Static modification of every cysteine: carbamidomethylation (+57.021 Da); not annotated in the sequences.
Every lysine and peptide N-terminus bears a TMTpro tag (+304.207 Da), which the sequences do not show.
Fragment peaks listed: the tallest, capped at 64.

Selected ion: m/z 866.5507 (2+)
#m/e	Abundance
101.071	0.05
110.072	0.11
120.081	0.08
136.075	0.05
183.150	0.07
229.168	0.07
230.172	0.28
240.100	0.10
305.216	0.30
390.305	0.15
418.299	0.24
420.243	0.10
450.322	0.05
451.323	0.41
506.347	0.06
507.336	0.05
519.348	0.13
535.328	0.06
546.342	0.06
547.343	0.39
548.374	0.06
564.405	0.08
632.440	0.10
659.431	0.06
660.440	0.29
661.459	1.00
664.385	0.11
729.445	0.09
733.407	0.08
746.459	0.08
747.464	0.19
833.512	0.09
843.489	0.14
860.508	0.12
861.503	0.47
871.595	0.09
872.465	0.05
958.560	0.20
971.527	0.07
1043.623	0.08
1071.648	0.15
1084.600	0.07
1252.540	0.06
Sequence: LEISNPIPIK (99%)
Precursor error: +4.4 ppm
Cleavages seen: 8 of 9
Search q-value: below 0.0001
Protein: Unconventional myosin-XVIIIa (Myo18a, Q9JMH9)
Taxon: Mus musculus
Neutral mass: 1731.087 Da
Order taken from the database: I3-S4
Identified fragments:
451.323 y1
564.405 y2
661.459 y3
871.595 y5
418.299 b1
547.343 b2
747.464 b4
861.503 b5
958.560 b6
1071.648 b7
729.445 b4-H2O
843.489 b5-H2O
390.305 a1
519.348 a2
632.440 a3
833.512 a5
305.216 cleaved tag

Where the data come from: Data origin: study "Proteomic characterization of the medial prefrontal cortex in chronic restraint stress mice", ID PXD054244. The origin of the sample is Mus musculus. Conditions of this sample: material: medial prefrontal cortex. Protein digestion was performed with trypsin. Instrument = Orbitrap Fusion Lumos.